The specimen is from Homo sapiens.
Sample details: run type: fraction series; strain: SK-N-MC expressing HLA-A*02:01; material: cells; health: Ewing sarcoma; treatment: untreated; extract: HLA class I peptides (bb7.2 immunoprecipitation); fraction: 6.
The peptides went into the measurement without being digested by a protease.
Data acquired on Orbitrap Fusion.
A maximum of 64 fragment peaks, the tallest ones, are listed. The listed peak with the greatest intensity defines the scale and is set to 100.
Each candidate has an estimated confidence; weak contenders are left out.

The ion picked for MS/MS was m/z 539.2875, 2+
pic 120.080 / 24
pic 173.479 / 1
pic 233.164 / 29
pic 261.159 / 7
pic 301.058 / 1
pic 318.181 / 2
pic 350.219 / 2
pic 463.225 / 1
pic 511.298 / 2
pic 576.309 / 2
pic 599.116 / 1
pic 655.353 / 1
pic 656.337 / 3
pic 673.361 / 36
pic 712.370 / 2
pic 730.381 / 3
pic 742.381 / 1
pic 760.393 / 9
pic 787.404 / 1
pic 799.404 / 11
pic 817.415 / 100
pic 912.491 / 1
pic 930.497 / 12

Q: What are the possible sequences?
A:
  FLGSPLRGGSS [0.99]

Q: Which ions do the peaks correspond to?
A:
* 120.080 = immonium F
* 233.164 = a(2)
* 261.159 = b(2)
* 318.181 = b(3)
* 463.225 = y(5)
* 576.309 = y(6)
* 655.353 = y(7)-H2O
* 656.337 = y(7)-NH3
* 673.361 = y(7)
* 742.381 = y(8)-H2O
* 760.393 = y(8)
* 799.404 = y(9)-H2O
* 817.415 = y(9)
* 912.491 = y(10)-H2O
* 930.497 = y(10)

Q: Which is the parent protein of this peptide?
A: Ephrin-A4 (EFNA4, P52798), residues 15 to 25.

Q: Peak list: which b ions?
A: b2 and b3.

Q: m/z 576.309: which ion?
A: mz=576.309; ion=y(6); description=the last 6 residues (LRGGSS), charge 1+